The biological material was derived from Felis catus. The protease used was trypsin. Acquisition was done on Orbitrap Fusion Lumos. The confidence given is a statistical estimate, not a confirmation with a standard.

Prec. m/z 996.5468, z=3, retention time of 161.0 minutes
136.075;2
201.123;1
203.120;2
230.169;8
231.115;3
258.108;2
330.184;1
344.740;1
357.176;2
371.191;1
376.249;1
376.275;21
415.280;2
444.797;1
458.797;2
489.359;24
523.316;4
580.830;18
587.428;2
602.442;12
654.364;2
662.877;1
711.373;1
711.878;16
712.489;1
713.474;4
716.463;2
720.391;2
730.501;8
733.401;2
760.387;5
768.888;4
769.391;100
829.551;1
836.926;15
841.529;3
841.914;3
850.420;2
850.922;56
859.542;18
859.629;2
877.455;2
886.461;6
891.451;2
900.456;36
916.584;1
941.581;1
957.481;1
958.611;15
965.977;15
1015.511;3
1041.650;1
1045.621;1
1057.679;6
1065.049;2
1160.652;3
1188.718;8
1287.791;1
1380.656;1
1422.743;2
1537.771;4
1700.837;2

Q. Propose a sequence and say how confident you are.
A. (tmt)-K(tmt)ELSEDFDDYVMVVEQIIK(tmt)
Certainty: confident

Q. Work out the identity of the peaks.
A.
* 769.391 = b9++
* 850.922 = b10++
* 900.456 = b11++
* 489.359 = y2
* 376.275 = y1
* 580.830 = b6++
* 859.542 = y5
* 711.878 = b8++
* 965.977 = b12++
* 958.611 = y6
* 602.442 = y3
* 730.501 = y4
* 1188.718 = y8
* 230.169 = intact tag
* 1057.679 = y7
* 760.387 = b9-H2O++
* 713.474 = y4-NH3
* 1537.771 = b9
* 523.316 = b5++
* 841.914 = b10-H2O++
* 1015.511 = b13++
* 841.529 = y5-H2O
* 1160.652 = b6
* 231.115 = internal VM
* 357.176 = internal VEQ
* 1700.837 = b10
* 891.451 = b11-H2O++
* 136.075 = imm(Y)
* 203.120 = internal VM-CO
* 258.108 = internal EQ
* 1422.743 = b8
* 415.280 = b3++
* 458.797 = b4++
* 587.428 = b1
* 654.364 = b7++
* 1065.049 = b14++
* 716.463 = b2
* 829.551 = b3
* 330.184 = internal VMV
* 371.191 = internal EQI
* 1287.791 = y9
* 916.584 = b4
* 712.489 = y4-H2O
* 941.581 = y6-NH3
* 201.123 = internal LS
* 1045.621 = b5

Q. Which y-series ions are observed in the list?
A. y1, y2, y3, y4, y5, y6, y7, y8 and y9.